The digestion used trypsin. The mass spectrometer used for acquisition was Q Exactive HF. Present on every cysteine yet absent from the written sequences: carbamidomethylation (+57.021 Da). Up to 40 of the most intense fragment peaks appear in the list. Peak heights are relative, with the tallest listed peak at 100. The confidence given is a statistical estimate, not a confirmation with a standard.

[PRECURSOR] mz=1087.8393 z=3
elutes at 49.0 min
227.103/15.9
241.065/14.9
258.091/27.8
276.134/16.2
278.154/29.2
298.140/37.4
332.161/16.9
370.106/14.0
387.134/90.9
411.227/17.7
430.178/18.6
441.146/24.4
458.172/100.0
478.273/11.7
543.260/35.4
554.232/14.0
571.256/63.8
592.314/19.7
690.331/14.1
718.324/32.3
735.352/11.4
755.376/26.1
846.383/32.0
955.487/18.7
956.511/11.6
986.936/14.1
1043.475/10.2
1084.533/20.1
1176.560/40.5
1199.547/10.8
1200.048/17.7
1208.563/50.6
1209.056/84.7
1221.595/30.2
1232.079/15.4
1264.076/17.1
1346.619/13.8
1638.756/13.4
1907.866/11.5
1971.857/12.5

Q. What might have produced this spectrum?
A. CPEALFQPSFLGM(+15.99)ESCGIHETVYNSIMK
Confidence in the match: near certain

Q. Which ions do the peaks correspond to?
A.
227.103: internal-PE
258.091: b2
276.134: internal-FQ
278.154: y2
298.140: internal-PEA
332.161: internal-PSF
387.134: b3
411.227: internal-PEAL
430.178: a4
458.172: b4
478.273: y4
543.260: a5
571.256: b5
592.314: y5
690.331: a6
718.324: b6
755.376: y6
846.383: b7
955.487: y8
1084.533: y9
1176.560: y21-CH4SO++
1199.547: y21-H2O++
1200.048: y21-NH3++
1208.563: y21++
1209.056: y21++ isotope
1221.595: y10
1264.076: y22-NH3++
1638.756: y14
1907.866: y17-CH4SO
1971.857: y17

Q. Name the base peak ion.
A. At m/z 458.172: b4, corresponding to the first 4 residues (CPEA), charge 1+.

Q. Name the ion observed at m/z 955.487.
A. The ion observed at m/z 955.487 is y8. It represents the last 8 residues (TVYNSIMK), charge 1+.

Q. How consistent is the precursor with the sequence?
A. The m/z calculates to 1087.8290, so the error is +9.5 ppm.

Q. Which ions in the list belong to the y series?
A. y2, y4, y5, y6, y8, y9, y10, y14, y17 and y21.